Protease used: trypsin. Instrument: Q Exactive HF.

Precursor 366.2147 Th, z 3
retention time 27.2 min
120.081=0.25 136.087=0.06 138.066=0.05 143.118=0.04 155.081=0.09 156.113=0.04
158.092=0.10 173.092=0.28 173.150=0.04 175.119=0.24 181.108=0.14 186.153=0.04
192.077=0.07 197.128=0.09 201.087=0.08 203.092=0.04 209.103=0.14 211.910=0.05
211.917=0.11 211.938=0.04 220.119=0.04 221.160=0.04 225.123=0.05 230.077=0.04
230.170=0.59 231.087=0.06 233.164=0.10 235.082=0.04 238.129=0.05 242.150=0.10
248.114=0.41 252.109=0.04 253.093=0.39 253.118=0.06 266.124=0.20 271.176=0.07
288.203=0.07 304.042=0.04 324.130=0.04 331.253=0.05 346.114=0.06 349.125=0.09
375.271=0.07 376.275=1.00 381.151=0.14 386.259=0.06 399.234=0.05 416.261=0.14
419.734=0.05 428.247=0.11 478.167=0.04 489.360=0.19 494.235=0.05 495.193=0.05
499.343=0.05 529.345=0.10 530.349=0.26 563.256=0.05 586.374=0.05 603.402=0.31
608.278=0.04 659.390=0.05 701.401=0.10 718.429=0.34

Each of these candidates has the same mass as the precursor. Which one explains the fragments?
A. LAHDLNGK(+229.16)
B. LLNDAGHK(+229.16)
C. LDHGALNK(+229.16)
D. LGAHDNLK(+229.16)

D
How many b and y ions match? 1 for A, 1 for B, 3 for C and 8 for D.

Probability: 99%
Fragment matches: y1 = 376.275, whole tag = 230.170, y4 = 718.429, y3 = 603.402, GAH internal = 266.124, y2 = 489.360, GAHD internal = 381.151, y5++ = 428.247, b3 = 242.150, y4-NH3 = 701.401, y5-NH3++ = 419.734, b5 = 494.235, y3-NH3 = 586.374, AHD internal = 324.130, b6 = 608.278, a2 = 143.118